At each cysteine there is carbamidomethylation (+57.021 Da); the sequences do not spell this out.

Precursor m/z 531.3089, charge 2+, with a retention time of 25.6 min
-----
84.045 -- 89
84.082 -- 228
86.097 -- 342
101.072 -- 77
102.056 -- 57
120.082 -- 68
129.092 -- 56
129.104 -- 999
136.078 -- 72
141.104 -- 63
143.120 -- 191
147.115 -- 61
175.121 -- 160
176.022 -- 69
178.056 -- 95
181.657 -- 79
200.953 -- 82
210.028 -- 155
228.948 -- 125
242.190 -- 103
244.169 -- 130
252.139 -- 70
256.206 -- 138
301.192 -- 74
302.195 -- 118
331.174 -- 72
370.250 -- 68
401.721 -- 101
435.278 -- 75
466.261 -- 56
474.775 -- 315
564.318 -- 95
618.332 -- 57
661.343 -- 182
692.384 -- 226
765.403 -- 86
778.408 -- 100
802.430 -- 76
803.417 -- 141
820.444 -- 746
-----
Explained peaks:
175.121,y(1)
435.278,y(3)
564.318,y(4)
692.384,y(5)
820.444,y(6)
474.775,y(7)++
242.190,b(2)
370.250,b(3)
802.430,y(6)-H2O
803.417,y(6)-NH3
401.721,y(6)-H2O++
466.261,y(7)-NH3++
84.045,immonium E-H2O
84.082,immonium K-NH3
86.097,immonium L/I
101.072,immonium Q
102.056,immonium E
120.082,immonium F
First choice: LKQQELFR
Estimated confidence: very strong, 99%
Modified residues: none; Molecular formula: C48H80N14O13; Mass error: +0.3 ppm; Intensity explained: 50%; Taxon: Mus musculus

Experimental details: The sample material stems from Mus musculus. The sample: material: keratinocytes; genotype: Cre-inducible TurboID-MAP3K1 transgenic. Proteins were digested with trypsin. Data were collected with HCD fragmentation on Orbitrap Eclipse.